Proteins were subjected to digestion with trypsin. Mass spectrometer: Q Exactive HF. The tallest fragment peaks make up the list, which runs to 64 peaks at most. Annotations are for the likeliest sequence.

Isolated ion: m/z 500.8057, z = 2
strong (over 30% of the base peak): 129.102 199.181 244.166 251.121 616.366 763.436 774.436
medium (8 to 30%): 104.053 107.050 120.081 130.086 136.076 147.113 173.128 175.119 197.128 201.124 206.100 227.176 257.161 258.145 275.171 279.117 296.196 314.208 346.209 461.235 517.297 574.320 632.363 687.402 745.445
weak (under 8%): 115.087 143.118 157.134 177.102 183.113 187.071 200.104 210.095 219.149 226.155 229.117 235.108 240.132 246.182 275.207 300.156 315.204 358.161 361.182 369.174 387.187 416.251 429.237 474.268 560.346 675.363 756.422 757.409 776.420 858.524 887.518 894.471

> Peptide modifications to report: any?
No.

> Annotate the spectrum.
[(147.113, "y1"), (275.171, "y2"), (346.209, "y3"), (461.235, "y4"), (574.320, "y5"), (687.402, "y6"), (774.436, "y7"), (887.518, "y8"), (227.176, "b2"), (314.208, "b3"), (129.102, "y1-H2O"), (130.086, "y1-NH3"), (257.161, "y2-H2O"), (258.145, "y2-NH3"), (756.422, "y7-H2O"), (757.409, "y7-NH3"), (296.196, "b3-H2O"), (199.181, "a2"), (300.156, "internal IDA"), (429.237, "internal SLID")]

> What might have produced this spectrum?
LISLIDAQK
Reliability: 99%
Close rivals: nothing close

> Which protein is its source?
site-specific DNA-methyltransferase (adenine-specific) (HCBAA847_1430, A0AAI8MMX6), residues 571 to 579.

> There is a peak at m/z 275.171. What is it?
The identity of the m/z 275.171 peak is y2: the last 2 residues (QK), charge 1+.

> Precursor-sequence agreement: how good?
The calculated m/z comes out at 500.8055, for an error of +0.4 ppm.

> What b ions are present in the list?
b2 and b3.